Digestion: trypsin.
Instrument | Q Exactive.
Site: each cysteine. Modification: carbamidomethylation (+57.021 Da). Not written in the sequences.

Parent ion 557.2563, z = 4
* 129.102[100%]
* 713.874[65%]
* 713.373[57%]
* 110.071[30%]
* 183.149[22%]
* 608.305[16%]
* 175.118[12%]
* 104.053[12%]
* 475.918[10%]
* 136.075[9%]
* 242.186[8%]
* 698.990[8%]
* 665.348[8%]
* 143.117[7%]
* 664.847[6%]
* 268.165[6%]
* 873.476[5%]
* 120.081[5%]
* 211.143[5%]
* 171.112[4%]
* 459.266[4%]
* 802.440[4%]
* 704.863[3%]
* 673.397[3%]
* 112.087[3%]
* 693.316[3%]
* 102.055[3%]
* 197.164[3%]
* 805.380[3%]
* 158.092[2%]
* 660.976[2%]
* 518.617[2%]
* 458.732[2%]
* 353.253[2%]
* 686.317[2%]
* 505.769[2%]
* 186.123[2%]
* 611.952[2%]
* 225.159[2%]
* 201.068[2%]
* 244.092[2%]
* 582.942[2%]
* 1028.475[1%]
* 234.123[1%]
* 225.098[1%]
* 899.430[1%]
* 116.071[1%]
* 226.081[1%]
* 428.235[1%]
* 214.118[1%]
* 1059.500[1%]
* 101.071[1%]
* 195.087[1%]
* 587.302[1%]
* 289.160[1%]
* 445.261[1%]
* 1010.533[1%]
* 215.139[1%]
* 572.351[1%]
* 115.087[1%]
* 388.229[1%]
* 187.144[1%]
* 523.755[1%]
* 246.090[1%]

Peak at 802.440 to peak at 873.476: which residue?
The difference is 71.036, which corresponds to alanine (A), residue mass 71.037.

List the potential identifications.
MNFSHGSYEYHAETIANVR (confidence 0.99)

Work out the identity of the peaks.
immonium E: 102.055
immonium M: 104.053
immonium H: 110.071
immonium R-NH3: 112.087
immonium F: 120.081
immonium Y: 136.075
y1-NH3: 158.092
y1: 175.118
b2: 246.090
y3: 388.229
y8-H2O++: 428.235
y4: 459.266
y9++: 505.769
y5: 572.351
y15+++: 582.942
y10++: 587.302
y16+++: 611.952
y17+++: 660.976
y6: 673.397
y18+++: 698.990
y7: 802.440
y14++: 805.380
y8: 873.476
y9: 1010.533

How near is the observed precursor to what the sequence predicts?
The theoretical m/z is 557.2563, which gives an error of 0.0 ppm.

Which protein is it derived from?
Pyruvate kinase (Bma-pyk-1, A0A0K0JAY7), residues 103 to 121.